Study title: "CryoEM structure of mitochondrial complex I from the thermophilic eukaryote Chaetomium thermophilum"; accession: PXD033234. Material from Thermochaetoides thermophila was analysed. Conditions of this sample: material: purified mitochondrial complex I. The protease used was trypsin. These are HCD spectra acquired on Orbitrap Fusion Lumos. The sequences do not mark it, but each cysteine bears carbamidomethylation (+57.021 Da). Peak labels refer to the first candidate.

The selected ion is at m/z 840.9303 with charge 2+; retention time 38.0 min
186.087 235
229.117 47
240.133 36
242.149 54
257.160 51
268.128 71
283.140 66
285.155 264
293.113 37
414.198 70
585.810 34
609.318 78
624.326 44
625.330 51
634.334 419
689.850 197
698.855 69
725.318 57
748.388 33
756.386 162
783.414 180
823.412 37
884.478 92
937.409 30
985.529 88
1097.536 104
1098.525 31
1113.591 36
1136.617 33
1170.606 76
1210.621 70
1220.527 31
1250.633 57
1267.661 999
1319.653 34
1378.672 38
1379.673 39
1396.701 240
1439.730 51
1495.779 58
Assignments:
186.09  b2
229.12  VE internal
257.16  a3
268.13  b3-NH3
283.14  PGQ internal
285.16  b3
414.20  b4
585.81  y10++
609.32  y5
625.33  y11-H2O++
634.33  y11++
689.85  y12-H2O++
698.86  y12++
748.39  y13++
756.39  y6
884.48  y7
985.53  y8
1113.59  y9
1170.61  y10
1210.62  b12-H2O
1250.63  y11-NH3
1267.66  y11
1379.67  y12-NH3
1396.70  y12
1495.78  y13
Candidates: {"NAVEPGQTKFGVFRM": "firm, 99%"}
Modifications: none
Monoisotopic mass: 1679.8454 Da
Precursor error: +0.4 ppm
Bond coverage: 9 of 14
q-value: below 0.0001
From protein: methylcrotonoyl-CoA carboxylase (CTHT_0013320, G0S1E6)
Taxon: Chaetomium thermophilum
Neutral mass: 1679.846 Da
Residues whose order the peaks leave open: N1-A2, G11-M15